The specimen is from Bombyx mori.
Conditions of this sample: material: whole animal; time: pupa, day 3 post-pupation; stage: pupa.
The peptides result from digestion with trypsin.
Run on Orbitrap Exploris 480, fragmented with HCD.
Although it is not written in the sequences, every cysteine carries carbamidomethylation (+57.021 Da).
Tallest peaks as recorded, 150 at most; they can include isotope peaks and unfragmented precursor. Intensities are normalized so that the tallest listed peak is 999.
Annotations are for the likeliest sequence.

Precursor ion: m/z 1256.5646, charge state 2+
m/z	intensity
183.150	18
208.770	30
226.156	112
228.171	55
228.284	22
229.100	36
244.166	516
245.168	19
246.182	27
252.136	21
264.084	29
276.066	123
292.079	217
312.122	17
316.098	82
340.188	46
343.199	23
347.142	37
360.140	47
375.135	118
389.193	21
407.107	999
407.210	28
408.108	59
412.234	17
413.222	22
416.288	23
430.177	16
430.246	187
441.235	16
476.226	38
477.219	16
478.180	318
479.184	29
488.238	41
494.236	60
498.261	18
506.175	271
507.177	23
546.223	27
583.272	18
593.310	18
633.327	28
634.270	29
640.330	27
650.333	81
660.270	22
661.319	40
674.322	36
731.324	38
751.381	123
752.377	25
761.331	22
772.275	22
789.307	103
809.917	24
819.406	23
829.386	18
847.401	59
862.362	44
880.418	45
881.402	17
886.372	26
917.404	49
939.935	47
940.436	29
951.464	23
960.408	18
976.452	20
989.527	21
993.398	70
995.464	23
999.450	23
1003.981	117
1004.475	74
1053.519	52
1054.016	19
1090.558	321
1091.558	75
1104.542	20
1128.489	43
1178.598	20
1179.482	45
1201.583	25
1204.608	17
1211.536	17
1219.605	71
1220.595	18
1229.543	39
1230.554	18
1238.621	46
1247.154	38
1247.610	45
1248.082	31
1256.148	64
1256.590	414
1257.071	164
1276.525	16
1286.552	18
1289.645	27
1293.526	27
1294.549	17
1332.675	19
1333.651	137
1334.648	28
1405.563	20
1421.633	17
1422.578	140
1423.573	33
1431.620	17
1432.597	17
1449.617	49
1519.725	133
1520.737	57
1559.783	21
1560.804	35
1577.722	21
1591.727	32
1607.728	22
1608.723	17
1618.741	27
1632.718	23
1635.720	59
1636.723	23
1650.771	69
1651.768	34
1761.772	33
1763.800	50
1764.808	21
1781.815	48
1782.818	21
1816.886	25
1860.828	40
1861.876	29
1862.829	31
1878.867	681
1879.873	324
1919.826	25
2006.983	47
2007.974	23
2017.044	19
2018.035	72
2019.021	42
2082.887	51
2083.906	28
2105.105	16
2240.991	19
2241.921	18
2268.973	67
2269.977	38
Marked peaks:
y2 +PK	244.166
y3 +W	430.246
y4 +Y	593.310
y5 +G	650.333
y6 +T	751.381
y7 +E	880.418
y9 +PL	1090.558
y10 +E	1219.605
y11 +N	1333.651
y12 +W	1519.725
y13 +M	1650.771
y14 +M	1781.815
y15 +P	1878.867
y15 2+	939.935
y16 +K	2006.983
y16 2+	1003.981
y17 2+ +V	1053.519
b2 +MC	292.079
b3 +D	407.107
b4 +V	506.175
b5 +K	634.270
b6 +P	731.324
b7 +M	862.362
b8 +M	993.398
b9 +W	1179.482
b10 +N	1293.526
b11 +E	1422.578
b13 +PL	1632.718
b14 +E	1761.772
b16 +TG	1919.826
b16 2+	960.408
b17 +Y	2082.887
b18 +W	2268.973
y2-H2O	226.156
y3-H2O	412.234
y3-NH3	413.222
y10-H2O	1201.583
y14-H2O	1763.800
y15-H2O	1860.828
y16-NH3 2+	995.464
b11-NH3	1405.563
a2	264.084
a4	478.180
internal VK	228.171
internal PM	229.100
internal CD	276.066
internal EPL	340.188
internal DVK	343.199
internal PMM	360.140
internal CDV	375.135
internal PLET	441.235
internal KPMM	488.238
internal PLETG	498.261
internal PMMW	546.223
internal PMMWN	660.270
internal PLETGY	661.319
internal PMMWNE	789.307
y2 M+1	245.168
b3 M+1	408.108
a4 M+1	479.184
b4 M+1	507.177
y15 2+ M+1	940.436
y16 2+ M+1	1004.475
y17 2+ M+1	1054.016
y9 M+1	1091.558
y11 M+1	1334.648
b11 M+1	1423.573
y12 M+1	1520.737
y13 M+1	1651.768
y14-H2O M+1	1764.808
y14 M+1	1782.818
y15 M+1	1879.873
y16 M+1	2007.974
b17 M+1	2083.906
b18 M+1	2269.977
Call: MCDVKPMMWNEPLETGYWPK [0.99]
Chemical formula: C113H166N26O31S4 | Calculated mass: 2511.1095 Da | Bonds covered: 16 of 19 | Measured neutral mass: 2511.115 Da | Residues whose order the peaks leave open: M1-C2, P12-L13, P19-K20